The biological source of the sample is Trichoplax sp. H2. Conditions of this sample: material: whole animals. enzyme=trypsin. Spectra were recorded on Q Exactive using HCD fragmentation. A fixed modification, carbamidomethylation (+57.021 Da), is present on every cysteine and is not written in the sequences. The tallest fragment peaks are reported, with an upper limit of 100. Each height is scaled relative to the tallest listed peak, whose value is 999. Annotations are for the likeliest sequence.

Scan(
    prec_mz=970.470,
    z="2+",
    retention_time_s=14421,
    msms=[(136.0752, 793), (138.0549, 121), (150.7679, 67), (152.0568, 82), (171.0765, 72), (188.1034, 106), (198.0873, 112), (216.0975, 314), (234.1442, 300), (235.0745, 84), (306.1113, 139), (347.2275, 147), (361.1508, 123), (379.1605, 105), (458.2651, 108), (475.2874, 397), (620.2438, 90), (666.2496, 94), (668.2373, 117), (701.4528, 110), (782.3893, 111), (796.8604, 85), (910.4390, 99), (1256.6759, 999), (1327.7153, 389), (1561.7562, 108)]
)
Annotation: {"immonium Y": 136.08, "a2": 188.10, "b2-H2O": 198.09, "b2": 216.10, "y2": 234.14, "int(SM(ox))": 235.07, "int(SM(ox)A)": 306.11, "y3": 347.23, "b3-H2O": 361.15, "b3": 379.16, "y4-NH3": 458.27, "y4": 475.29, "b6-H2O": 666.25, "y6": 701.45, "y11": 1256.68, "y12": 1327.72, "y14": 1561.76}
Call: NTYSM(ox)APDDDILIQISK (99%)
Calculated mass: 1938.9245 Da; Matched intensity: 84%